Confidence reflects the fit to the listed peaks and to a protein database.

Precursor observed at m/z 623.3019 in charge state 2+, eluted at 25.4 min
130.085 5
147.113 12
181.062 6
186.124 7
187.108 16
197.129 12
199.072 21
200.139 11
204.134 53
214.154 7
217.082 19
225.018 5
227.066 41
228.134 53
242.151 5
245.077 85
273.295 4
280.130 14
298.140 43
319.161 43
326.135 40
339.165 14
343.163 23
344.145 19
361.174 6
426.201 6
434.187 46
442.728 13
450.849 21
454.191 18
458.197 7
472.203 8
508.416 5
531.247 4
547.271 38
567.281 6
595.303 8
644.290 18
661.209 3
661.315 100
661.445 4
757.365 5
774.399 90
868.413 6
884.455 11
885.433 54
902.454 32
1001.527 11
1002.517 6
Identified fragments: 147.113 = y1 +K | 204.134 = y2 +G | 319.161 = y3 +D | 434.187 = y4 +D | 547.271 = y5 +L | 661.315 = y6 +N | 774.399 = y7 +I | 902.454 = y8 +Q | 1001.527 = y9 +V | 245.077 = b2 +ED | 344.145 = b3 +V | 472.203 = b4 +Q | 130.085 = y1-NH3 | 186.124 = y2-H2O | 187.108 = y2-NH3 | 644.290 = y6-NH3 | 757.365 = y7-NH3 | 885.433 = y8-NH3 | 442.728 = y8-H2O^2+ | 227.066 = b2-H2O | 326.135 = b3-H2O | 454.191 = b4-H2O | 567.281 = b5-H2O | 217.082 = a2 | 200.139 = int. VQ-CO | 214.154 = int. QI-CO | 228.134 = int. VQ | 242.151 = int. QI | 343.163 = int. DVQ
First choice: EDVQINLDDGK (0.99)
Modifications: none; Elemental formula: C51H84N14O22; Error: +0.6 ppm; Backbone bonds with an ion: 9 of 10; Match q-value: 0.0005

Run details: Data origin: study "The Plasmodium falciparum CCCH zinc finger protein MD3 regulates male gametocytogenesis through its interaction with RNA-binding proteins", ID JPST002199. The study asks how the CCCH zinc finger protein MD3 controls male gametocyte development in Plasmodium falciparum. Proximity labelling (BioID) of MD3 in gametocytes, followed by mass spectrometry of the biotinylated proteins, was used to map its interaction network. Sample conditions: organism: Plasmodium falciparum. Protease: trypsin. The fragments were produced by HCD.